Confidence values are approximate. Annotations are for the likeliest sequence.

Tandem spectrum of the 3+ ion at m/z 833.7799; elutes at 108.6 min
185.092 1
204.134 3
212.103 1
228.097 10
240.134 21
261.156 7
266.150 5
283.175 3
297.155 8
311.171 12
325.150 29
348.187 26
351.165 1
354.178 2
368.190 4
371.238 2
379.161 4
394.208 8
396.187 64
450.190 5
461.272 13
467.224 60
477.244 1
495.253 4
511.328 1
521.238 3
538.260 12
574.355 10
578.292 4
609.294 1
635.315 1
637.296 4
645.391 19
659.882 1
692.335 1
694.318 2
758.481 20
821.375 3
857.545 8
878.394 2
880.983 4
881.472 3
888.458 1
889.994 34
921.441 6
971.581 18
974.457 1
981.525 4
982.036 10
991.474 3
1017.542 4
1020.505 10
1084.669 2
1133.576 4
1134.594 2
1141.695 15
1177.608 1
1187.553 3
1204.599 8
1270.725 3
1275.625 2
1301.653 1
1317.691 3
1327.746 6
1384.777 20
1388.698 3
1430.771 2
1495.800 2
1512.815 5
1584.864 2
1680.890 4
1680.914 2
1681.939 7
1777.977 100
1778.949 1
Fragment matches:
204.134 → y2
261.156 → y3
348.187 → y4
461.272 → y5
574.355 → y6
645.391 → y7
758.481 → y8
857.545 → y9
971.581 → y10
1084.669 → y11
1141.695 → y12
1270.725 → y13
1327.746 → y14
1384.777 → y15
1680.914 → y18
1777.977 → y19
981.525 → y21++
228.097 → b2
325.150 → b3
396.187 → b4
467.224 → b5
538.260 → b6
635.315 → b7
1495.800 → y16-NH3
880.983 → y19-NH3++
379.161 → b4-NH3
521.238 → b6-NH3
297.155 → a3
368.190 → a4
185.092 → int(PS)
212.103 → int(NP)
240.134 → int(PAA)
266.150 → int(PPA)
311.171 → int(PAAA)
354.178 → int(NPAA)
394.208 → int(PPAQ)
495.253 → int(PAAAPS)
578.292 → int(PSPPAQ)
Candidate sequences:
1. [+42.0106]-ANPAAAPSPPAQGGEGLNVIALISGGK (99%)
Calculated monoisotopic mass: 2498.3129 Da
Error: +2.0 ppm
Cleavages seen: 22 of 26
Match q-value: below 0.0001
Source protein: Diphthine--ammonia ligase (SMACR_04330, A0A8S9A1V8)
Location: 2-28
Protein's organism: Sordaria macrospora
Order not fixed by the main ion series: A1-N2, P10-Q12, G26-K27

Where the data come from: Sample source (organism): Sordaria macrospora. The sample: strain: R19027 (wild type); genotype: wild type; genome: PRJNA391581; material: mycelium; time: 7 days; medium: BMM liquid medium; method: trypsin digestion, pH 8. Digestion: trypsin.